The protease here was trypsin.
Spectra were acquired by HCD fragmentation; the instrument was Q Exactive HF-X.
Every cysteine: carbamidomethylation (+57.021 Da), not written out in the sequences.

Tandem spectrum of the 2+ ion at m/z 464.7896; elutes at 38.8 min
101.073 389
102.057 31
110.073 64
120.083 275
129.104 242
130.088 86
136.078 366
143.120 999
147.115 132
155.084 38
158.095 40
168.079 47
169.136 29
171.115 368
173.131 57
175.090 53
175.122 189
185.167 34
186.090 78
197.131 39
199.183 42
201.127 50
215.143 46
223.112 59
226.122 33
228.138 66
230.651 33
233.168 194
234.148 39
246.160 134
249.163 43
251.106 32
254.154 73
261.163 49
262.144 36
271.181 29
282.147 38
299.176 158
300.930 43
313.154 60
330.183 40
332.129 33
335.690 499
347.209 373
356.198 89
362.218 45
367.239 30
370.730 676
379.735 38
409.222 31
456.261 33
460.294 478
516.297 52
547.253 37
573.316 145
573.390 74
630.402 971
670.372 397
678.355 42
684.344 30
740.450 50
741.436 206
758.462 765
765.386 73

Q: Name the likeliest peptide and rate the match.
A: AVQGILTAR
Assignment confidence: almost certain

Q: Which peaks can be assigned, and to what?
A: 175.122 is y1 +R | 246.160 is y2 +A | 347.209 is y3 +T | 460.294 is y4 +L | 230.651 is y4^2 | 630.402 is y6 +GI | 758.462 is y7 +Q | 379.735 is y7^2 | 171.115 is b2 +AV | 299.176 is b3 +Q | 356.198 is b4 +G | 158.095 is y1-17 | 330.183 is y3-17 | 740.450 is y7-18 | 741.436 is y7-17 | 370.730 is y7-18^2 | 282.147 is b3-17 | 143.120 is a2 | 271.181 is a3 | 186.090 is int. QG | 197.131 is int. LT-18 | 215.143 is int. LT | 228.138 is int. VQ | 101.073 is immonium Q